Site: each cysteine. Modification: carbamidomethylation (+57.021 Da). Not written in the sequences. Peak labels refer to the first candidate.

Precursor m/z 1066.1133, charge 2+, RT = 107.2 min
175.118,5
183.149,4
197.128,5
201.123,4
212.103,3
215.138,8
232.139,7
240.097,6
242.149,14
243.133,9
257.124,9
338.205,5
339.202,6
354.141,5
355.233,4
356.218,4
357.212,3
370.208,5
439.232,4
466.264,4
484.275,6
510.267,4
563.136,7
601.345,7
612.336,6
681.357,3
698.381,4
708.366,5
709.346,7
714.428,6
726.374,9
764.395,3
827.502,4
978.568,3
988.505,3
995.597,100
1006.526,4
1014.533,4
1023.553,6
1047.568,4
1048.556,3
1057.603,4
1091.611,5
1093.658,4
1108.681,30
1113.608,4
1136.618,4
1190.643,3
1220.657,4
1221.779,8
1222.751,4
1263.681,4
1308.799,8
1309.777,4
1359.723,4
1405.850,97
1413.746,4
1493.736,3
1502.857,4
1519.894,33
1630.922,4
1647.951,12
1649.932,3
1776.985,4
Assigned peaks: 175.118 [y1]; 201.123 [int SL]; 212.103 [int NP]; 215.138 [int IQ(+0.98)-CO]; 232.139 [y2]; 242.149 [b2]; 243.133 [int IQ(+0.98)]; 257.124 [int QQ]; 338.205 [b3-NH3]; 355.233 [b3]; 356.218 [int IIQ(+0.98)]; 370.208 [int LQQ]; 466.264 [b4-H2O]; 484.275 [b4]; 601.345 [y5]; 612.336 [b5]; 698.381 [a6]; 708.366 [b6-H2O]; 709.346 [b6-NH3]; 714.428 [y6]; 726.374 [b6]; 827.502 [y7]; 978.568 [y9-NH3]; 995.597 [y9]; 1006.526 [b9-NH3]; 1023.553 [b9]; 1057.603 [parent-NH3²⁺]; 1108.681 [y10]; 1136.618 [b10]; 1221.779 [y11]; 1308.799 [y12]; 1405.850 [y13]; 1502.857 [y14-NH3]; 1519.894 [y14]; 1630.922 [y15-NH3]; 1647.951 [y15]; 1776.985 [y16]
Shortlist:
* QIIQ(+0.98)QNPSLLPALLQQIGR, probability 75%
* Q(+0.98)IIQQNPSLLPALLQQIGR, probability 25%
Too few site-determining ions to place the modification firmly.
From protein: UV excision repair protein RAD23 homolog B (RAD23B, P54727); Species: Homo sapiens

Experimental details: Organism: Homo sapiens. The sample: strain: NB4; material: cells; medium: RPMI-1640; method: label-free nanoLC-MS/MS, Q Exactive, Top10 HCD. Proteins were digested with trypsin. These are HCD spectra.